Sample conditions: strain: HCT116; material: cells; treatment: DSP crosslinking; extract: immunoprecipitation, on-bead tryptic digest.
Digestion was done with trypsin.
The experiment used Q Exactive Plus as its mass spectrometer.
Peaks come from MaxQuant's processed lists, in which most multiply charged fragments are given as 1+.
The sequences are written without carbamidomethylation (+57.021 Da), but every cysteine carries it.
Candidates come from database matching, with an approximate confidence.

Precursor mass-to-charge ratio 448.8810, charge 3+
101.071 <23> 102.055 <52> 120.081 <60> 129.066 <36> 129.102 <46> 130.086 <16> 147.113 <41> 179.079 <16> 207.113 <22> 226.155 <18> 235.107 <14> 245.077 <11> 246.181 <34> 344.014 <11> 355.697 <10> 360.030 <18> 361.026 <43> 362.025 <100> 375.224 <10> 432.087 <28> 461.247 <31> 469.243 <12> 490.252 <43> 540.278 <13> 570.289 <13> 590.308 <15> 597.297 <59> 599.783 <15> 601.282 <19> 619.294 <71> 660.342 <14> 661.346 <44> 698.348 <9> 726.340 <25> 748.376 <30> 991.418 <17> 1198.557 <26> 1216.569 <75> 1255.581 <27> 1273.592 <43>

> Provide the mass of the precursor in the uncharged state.
Mass (neutral) 1343.621 Da, computed as (m/z − 1.00728) × 3.

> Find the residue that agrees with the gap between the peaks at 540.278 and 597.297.
Here the gap is 57.019, a match for glycine (G) with its residue mass of 57.021.

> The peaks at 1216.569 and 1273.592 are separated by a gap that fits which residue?
The spacing comes out at 57.023. That corresponds to glycine (G), residue mass 57.021.

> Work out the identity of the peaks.
147.11,y1
246.18,y2
375.22,y3
490.25,y4
619.29,y5
991.42,y9
1216.57,y11
1273.59,y12
129.07,b2
540.28,b6
597.30,b7
726.34,b8
129.10,y1-H2O
130.09,y1-NH3
601.28,y5-H2O
1198.56,y11-H2O
599.78,y11-H2O++
1255.58,y12-H2O
101.07,a2
698.35,a8
226.16,internal PK
245.08,internal ED
469.24,internal PKADG
102.06,Imm-E

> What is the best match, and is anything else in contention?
{"AGPKADGEEDEVK": "firm"}